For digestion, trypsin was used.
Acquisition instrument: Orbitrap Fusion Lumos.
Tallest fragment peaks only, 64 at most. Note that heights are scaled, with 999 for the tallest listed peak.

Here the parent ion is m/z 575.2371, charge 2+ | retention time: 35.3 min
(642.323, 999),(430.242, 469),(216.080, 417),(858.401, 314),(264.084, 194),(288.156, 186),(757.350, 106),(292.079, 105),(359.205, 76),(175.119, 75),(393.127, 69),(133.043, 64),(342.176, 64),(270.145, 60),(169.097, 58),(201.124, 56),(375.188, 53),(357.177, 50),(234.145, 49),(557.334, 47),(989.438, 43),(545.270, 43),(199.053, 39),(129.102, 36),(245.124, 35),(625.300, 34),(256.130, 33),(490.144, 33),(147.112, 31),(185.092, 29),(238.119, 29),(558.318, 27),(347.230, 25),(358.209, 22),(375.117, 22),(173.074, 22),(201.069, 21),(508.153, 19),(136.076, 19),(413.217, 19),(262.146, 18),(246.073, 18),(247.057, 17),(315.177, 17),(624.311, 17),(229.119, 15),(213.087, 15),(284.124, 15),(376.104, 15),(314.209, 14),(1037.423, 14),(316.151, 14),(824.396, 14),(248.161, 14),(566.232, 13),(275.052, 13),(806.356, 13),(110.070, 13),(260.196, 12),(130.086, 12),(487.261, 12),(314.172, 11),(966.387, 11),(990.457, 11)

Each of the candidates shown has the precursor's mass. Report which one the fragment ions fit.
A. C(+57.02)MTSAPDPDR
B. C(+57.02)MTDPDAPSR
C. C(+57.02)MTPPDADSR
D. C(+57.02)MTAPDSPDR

Option B: C(+57.02)MTDPDAPSR.

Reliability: confident, 99%
Annotation: a1 = 133.04, internal-AP = 169.10, y1 = 175.12, internal-PS = 185.09, internal-DP = 213.09, internal-APS-H2O = 238.12, y2-NH3 = 245.12, internal-APS = 256.13, a2 = 264.08, internal-PDA = 284.12, b2 = 292.08, y3-NH3 = 342.18, y3 = 359.21, b3-H2O = 375.12, b3 = 393.13, y4-NH3 = 413.22, y4 = 430.24, b4-H2O = 490.14, b4 = 508.15, y5 = 545.27, precursor-H2O^2 = 566.23, y6-H2O = 624.31, y6-NH3 = 625.30, y6 = 642.32, y7 = 757.35, y8 = 858.40, y9 = 989.44